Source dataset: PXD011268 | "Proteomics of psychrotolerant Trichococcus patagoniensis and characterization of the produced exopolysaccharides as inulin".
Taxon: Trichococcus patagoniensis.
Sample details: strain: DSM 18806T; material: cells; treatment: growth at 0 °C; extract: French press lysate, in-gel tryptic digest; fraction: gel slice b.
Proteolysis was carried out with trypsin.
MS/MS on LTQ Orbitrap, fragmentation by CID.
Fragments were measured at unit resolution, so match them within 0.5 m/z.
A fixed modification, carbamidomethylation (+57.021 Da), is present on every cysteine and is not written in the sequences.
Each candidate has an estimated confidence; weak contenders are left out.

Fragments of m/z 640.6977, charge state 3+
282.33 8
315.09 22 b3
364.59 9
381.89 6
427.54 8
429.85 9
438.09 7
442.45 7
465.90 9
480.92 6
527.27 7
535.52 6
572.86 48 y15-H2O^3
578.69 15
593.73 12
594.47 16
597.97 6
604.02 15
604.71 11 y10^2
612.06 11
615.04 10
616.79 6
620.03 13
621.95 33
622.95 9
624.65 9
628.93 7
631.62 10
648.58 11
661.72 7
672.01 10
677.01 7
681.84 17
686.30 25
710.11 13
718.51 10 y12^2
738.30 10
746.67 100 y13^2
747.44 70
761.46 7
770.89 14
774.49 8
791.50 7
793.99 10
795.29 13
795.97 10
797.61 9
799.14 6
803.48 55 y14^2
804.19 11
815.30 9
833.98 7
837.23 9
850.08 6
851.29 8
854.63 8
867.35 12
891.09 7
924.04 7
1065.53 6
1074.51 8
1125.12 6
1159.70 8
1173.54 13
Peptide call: ADQIGIDLLKQYMGKVK
Reliability: 90%
Modifications: none; Elemental formula: C86H146N22O25S; Theoretical neutral mass: 1919.0550 Da; Share of listed intensity explained: 28%; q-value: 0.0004; Protein: Formate acetyltransferase (C8U37_10827, A0A2T5IKY9); Measured neutral mass: 1919.071 Da; Order not fixed by the main ion series: A1-Q3, I6-D7, L8-K17